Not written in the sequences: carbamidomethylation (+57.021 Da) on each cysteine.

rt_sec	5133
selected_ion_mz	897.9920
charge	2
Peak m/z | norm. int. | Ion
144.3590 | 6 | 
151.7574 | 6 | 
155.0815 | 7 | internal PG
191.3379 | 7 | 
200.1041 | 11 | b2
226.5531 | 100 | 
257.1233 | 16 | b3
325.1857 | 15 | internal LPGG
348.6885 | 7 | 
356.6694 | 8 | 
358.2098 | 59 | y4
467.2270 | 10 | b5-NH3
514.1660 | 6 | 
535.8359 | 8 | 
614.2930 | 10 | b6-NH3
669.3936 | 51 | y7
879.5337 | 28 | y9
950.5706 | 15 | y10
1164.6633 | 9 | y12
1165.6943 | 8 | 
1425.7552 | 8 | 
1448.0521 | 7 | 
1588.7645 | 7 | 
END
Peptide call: QAGINFDVAPIPTLPGGK, probable, 90%
Chemical formula: C82H131N21O24
Calculated mass: 1793.9676 Da
Precursor mass error: +1.0 ppm
Cleavages seen: 7 of 17
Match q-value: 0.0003
Protein: Carbohydrate ABC transporter substrate-binding protein, CUT1 family (SAMN02745226_01831, A0A1M7TCI3)
Stretches of unproven order: Q1-A2, I4-F6, D7-V8, P10-I11, P12-L14, P15-K18

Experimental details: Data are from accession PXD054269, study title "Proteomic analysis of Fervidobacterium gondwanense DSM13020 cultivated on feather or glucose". The biological source of the sample is Fervidobacterium gondwanense DSM 13020. Protease: trypsin. For these measurements the instrument was Orbitrap Exploris 480.